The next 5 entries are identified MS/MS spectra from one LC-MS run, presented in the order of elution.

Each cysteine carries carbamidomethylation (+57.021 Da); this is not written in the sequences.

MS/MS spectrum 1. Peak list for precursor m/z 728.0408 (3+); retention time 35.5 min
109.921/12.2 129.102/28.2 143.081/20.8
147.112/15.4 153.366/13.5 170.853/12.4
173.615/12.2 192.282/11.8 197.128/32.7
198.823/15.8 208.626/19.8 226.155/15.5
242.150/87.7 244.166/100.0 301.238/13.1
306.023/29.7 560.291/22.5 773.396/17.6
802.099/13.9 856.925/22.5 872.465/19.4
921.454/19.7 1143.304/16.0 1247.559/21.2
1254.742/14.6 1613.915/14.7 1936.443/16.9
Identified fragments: 147.112: y1 +K, 244.166: y2 +P, 560.291: y5 +GCV, 773.396: y7 +NV, 872.465: y8 +V, 856.925: y16^2, 921.454: y17^2 +E, 143.081: b2 +AA, 242.150: b3 +V, 129.102: y1-H2O, 226.155: y2-H2O, 197.128: int VP
Best match: AAVVESHKLGGTCVNVGCVPK (prob. 0.90)
Chemical formula: C92H156N28O29S2; Error: -1.3 ppm; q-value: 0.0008; Protein: Glutathione reductase, mitochondrial (GSR, P00390); Order taken from the database: S6-C13, N15-V16, G17-V19

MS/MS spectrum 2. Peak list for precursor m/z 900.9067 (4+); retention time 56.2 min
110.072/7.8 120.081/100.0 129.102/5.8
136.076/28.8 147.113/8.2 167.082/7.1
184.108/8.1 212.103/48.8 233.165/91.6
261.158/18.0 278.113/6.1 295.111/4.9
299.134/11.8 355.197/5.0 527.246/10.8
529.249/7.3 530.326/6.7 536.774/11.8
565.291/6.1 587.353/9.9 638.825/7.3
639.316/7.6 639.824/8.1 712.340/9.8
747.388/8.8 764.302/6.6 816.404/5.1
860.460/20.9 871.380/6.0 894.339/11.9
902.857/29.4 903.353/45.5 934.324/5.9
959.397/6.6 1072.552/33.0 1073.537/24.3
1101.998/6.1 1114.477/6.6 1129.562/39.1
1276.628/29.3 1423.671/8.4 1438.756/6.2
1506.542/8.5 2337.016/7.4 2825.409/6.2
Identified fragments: 147.113: y1 +K, 530.326: y5, 587.353: y6 +G, 747.388: y7 +C, 860.460: y8 +I, 1072.552: y10 +PD, 536.774: y10^2, 1129.562: y11 +G, 565.291: y11^2, 1276.628: y12 +F, 638.825: y12^2, 1423.671: y13 +M[Oxidation], 712.340: y13^2, 261.158: b2 +LF, 129.102: y1-H2O, 233.165: a2, 184.108: int PN-CO, 212.103: int PN, 278.113: int YN, 295.111: int M[Oxidation]F, 299.134: int PNS, 527.246: int PNSLD, 110.072: Imm-H, 120.081: Imm-F, 136.076: Imm-Y
Best match: LFPNSLDQTDMHGDSEYNIM[Oxidation]FGPDICGPGTKK (prob. 0.85)
Chemical formula: C155H234N40O53S3; Error: -0.8 ppm; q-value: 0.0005; Protein: Calreticulin (CALR, P27797); Order taken from the database: L1-F2, P3-I19, P23-D24, P28-K31

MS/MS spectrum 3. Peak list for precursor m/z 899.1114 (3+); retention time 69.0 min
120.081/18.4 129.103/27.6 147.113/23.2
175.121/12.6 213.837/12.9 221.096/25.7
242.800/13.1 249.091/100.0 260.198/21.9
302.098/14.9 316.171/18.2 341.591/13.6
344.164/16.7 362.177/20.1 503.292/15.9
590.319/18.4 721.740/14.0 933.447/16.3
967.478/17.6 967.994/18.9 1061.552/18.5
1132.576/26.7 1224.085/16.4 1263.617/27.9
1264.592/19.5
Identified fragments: 147.113: y1 +K, 260.198: y2 +I, 503.292: y5 +GAD, 590.319: y6 +S, 933.447: y9 +DDL, 1061.552: y10 +K, 1132.576: y11 +A, 1263.617: y12 +M, 967.478: y18^2, 249.091: b2 +M[Oxidation]T, 362.177: b3 +L, 129.103: y1-H2O, 344.164: b3-H2O, 221.096: a2, 302.098: int ADD, 316.171: int IMA
Best match: M[Oxidation]TLADDVTLDDLIMAKDDLSGADIK (prob. 0.90)
Chemical formula: C113H191N27O44S2; Error: +5.3 ppm; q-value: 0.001; Protein: 26S proteasome regulatory subunit 4 (PSMC1, P62191); Order taken from the database: M1-T2, A4-V7, T8-I13, D17-L19, G21-D23

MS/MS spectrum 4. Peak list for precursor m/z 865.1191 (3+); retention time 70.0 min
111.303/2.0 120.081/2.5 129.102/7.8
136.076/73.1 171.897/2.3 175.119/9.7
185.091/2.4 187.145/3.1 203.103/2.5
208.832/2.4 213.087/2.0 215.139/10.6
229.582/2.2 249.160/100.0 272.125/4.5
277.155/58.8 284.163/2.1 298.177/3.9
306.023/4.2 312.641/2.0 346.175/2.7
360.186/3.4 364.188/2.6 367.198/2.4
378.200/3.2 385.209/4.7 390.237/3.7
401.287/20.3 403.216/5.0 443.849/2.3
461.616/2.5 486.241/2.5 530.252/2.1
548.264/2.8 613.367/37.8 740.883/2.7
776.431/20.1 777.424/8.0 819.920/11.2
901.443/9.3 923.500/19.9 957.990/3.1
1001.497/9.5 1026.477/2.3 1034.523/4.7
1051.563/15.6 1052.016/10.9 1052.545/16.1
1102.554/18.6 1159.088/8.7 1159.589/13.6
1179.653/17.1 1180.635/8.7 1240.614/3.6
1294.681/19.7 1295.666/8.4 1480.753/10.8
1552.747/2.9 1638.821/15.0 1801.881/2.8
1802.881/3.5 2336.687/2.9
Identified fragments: 175.119: y1 +R, 401.287: y3 +LI, 613.367: y5 +PD, 776.431: y6 +Y, 923.500: y7 +F, 1051.563: y8 +Q, 1179.653: y9 +K, 1294.681: y10 +D, 1480.753: y11 +W, 740.883: y11^2, 1638.821: y13 +SA, 819.920: y13^2, 1801.881: y14 +Y, 901.443: y14^2, 957.990: y15^2 +L, 1001.497: y16^2 +S, 1052.016: y17^2 +T, 1102.554: y18^2 +T, 1159.088: y19^2 +I, 1240.614: y20^2 +Y, 277.155: b2 +LY, 390.237: b3 +I, 298.177: y5-H2O^2, 1034.523: y8-NH3, 249.160: a2, 185.091: int PD-CO, 187.145: int IT-CO, 203.103: int TT, 213.087: int PD, 215.139: int IT, 346.175: int SLY-H2O, 364.188: int SLY, 378.200: int YIT, 403.216: int ITTS, 120.081: Imm-F, 136.076: Imm-Y, 1159.589: y19^2 M+1, 1802.881: y14 M+1
Best match: LYITTSLYSAWDKQFYPDLIR (prob. 0.99)
Chemical formula: C124H181N27O34; Error: +3.5 ppm; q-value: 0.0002; Protein: Methanethiol oxidase (SELENBP1, Q13228); Order taken from the database: S9-A10, P17-D18

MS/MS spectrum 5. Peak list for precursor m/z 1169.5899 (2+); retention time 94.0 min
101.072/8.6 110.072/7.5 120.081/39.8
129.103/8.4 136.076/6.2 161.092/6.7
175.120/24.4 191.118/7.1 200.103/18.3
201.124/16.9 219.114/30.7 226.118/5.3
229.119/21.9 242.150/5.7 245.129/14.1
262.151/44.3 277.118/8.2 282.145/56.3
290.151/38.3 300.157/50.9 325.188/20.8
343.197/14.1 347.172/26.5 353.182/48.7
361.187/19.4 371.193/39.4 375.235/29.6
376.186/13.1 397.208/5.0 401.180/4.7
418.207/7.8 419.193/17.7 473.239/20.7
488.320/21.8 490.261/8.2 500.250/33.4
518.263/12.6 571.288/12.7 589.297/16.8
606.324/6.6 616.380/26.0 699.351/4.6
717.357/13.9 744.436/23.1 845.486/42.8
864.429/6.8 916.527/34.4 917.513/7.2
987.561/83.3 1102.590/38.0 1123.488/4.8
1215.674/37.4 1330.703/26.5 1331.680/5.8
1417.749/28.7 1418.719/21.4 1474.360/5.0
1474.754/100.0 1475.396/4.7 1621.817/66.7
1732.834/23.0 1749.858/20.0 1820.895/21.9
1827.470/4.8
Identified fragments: 175.120: y1 +R, 262.151: y2 +S, 375.235: y3 +L, 488.320: y4 +L, 616.380: y5 +Q, 744.436: y6 +Q, 845.486: y7 +T, 916.527: y8 +A, 987.561: y9 +A, 1102.590: y10 +D, 1215.674: y11 +L, 1330.703: y12 +D, 1417.749: y13 +S, 1474.754: y14 +G, 1621.817: y15 +F, 229.119: b2 +EV, 300.157: b3 +A, 371.193: b4 +A, 518.263: b5 +F, 589.297: b6 +A, 717.357: b7 +Q, 864.429: b8 +F, 245.129: y2-NH3, 1732.834: y16-NH3, 282.145: b3-H2O, 353.182: b4-H2O, 500.250: b5-H2O, 571.288: b6-H2O, 699.351: b7-H2O, 201.124: a2, 343.197: a4, 191.118: int AF-CO, 200.103: int AQ, 219.114: int AF, 242.150: int QL, 290.151: int AAF, 347.172: int FAQ, 361.187: int AAFA, 418.207: int AFAQ, 101.072: Imm-Q, 120.081: Imm-F
Best match: EVAAFAQFGSDLDAATQQLLSR (prob. 0.99)
Chemical formula: C102H160N28O35; Error: +2.2 ppm; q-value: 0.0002; Protein: ATP synthase F(1) complex subunit alpha, mitochondrial (ATP5F1A, P25705); Order taken from the database: E1-V2

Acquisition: The sample was prepared from Homo sapiens. The study asks whether proteolytic degradation of podocyte cytoskeletal proteins in kidneys donated after brain death relates to post-transplant graft dysfunction. Pooled donor kidney biopsies from suboptimal and good outcome groups were separated by SDS-PAGE, and gel lanes were cut into slices for protein topography and migration analysis (PROTOMAP). Each pool was run in two aliquot lanes. Experimental condition: run type: fraction series; material: kidney cortex biopsy, pooled; fraction: gel slice 13. Protein cleavage by trypsin. The instrument in this experiment was Q Exactive HF.